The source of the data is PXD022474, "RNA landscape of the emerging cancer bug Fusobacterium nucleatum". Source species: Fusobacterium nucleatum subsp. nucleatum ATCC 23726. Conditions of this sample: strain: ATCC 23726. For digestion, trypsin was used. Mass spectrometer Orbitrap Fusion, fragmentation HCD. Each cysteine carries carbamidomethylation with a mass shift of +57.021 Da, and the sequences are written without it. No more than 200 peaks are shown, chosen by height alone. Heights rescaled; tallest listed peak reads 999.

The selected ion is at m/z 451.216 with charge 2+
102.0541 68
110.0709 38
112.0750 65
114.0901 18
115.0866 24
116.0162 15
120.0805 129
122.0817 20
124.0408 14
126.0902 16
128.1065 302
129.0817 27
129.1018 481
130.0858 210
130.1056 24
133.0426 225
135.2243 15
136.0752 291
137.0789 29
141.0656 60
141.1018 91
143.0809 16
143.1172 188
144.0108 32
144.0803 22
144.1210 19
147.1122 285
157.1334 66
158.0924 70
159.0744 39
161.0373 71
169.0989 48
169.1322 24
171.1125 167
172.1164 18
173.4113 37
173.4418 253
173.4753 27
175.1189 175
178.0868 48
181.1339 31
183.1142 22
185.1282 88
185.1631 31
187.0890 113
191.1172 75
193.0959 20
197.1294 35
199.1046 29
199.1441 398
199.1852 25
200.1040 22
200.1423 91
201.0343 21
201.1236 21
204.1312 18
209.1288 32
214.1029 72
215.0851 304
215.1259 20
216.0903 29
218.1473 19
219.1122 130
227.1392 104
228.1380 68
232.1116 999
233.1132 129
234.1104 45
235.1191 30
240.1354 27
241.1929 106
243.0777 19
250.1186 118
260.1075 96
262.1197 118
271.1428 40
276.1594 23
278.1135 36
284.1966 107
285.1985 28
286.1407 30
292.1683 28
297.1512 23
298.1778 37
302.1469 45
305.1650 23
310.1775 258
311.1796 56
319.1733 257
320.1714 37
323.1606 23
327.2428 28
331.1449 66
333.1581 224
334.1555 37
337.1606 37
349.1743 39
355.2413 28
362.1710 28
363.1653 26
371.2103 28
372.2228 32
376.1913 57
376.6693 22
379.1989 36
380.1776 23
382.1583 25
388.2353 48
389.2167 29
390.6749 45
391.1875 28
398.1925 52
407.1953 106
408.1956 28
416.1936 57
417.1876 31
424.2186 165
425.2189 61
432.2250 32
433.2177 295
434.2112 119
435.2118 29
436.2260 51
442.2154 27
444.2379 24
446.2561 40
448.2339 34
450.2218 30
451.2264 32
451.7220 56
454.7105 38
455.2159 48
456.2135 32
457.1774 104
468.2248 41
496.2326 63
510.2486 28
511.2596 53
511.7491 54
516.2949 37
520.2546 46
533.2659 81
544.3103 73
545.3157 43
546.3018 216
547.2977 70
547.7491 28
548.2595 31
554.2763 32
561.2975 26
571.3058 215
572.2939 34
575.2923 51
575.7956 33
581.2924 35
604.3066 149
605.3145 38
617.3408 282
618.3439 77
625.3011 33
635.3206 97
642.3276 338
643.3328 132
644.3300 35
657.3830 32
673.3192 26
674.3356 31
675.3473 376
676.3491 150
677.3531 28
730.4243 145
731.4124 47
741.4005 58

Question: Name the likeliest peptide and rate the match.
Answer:
1) CVAFNYK (99%)

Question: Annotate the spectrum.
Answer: 120.0805 = F immonium | 129.1018 = y(1)-H2O+ | 130.0858 = y(1)-NH3+ | 130.1056 = y(1)-H2O+ M+1 | 133.0426 = a(1)+ | 136.0752 = Y immonium | 137.0789 = Y immonium M+1 | 147.1122 = y(1)+ | 232.1116 = a(2)+ | 233.1132 = a(2)+ M+1 | 260.1075 = b(2)+ | 292.1683 = y(2)-H2O+ | 310.1775 = y(2)+ | 311.1796 = y(2)+ M+1 | 331.1449 = b(3)+ | 333.1581 = internal-AFN | 407.1953 = y(3)-NH3+ | 408.1956 = y(3)-NH3+ M+1 | 424.2186 = y(3)+ | 425.2189 = y(3)+ M+1 | 432.2250 = internal-VAFN | 442.2154 = precursor-H2O++ | 625.3011 = y(5)-NH3+ | 642.3276 = y(5)+ | 643.3328 = y(5)+ M+1 | 741.4005 = y(6)+